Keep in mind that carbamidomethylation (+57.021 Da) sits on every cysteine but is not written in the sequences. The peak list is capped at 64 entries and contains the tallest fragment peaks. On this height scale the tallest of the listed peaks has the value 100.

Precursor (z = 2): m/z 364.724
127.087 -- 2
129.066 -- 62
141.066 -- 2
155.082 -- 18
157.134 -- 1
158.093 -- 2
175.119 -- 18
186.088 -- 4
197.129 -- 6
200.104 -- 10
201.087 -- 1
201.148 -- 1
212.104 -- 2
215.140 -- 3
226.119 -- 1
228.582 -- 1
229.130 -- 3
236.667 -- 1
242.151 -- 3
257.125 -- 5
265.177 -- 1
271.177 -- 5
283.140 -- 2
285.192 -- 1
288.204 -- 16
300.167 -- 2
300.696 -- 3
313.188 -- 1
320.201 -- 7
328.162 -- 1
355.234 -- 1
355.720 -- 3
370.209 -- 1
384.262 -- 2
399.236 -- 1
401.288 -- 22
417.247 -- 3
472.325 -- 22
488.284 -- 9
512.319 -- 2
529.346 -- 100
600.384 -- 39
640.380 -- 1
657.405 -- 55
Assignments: 175.119: y1, 288.204: y2, 401.288: y3, 472.325: y4, 236.667: y4^2, 529.346: y5, 265.177: y5^2, 600.384: y6, 300.696: y6^2, 657.405: y7, 129.066: b2, 200.104: b3, 257.125: b4, 328.162: b5, 158.093: y1-NH3, 271.177: y2-NH3, 384.262: y3-NH3, 512.319: y5-NH3, 640.380: y7-NH3, 229.130: a4, 300.167: a5, 355.720: prec-H2O^2, 186.088: internal GAG, 242.151: internal GAL, 313.188: internal AGAL, 355.234: internal GALL
Candidate peptides:
- AGAGALLR (0.99)
Molecular formula: C31H57N11O9 | Theoretical neutral mass: 727.4341 Da | Explained intensity: 86% | Cleavages seen: 7 of 7 | Protein's organism: Homo sapiens | Neutral mass: 727.433 Da | Residues the ladder does not order: none

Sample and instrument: The sample comes from Homo sapiens. Recorded for this sample: material: stress granule immunoprecipitate; genotype: FUS wild type; treatment: anti-GFP pull-down (GFP-G3BP1); stress: sodium arsenite 0.5 mM. Protease for the digest: trypsin. These are HCD spectra acquired on Orbitrap Exploris 480.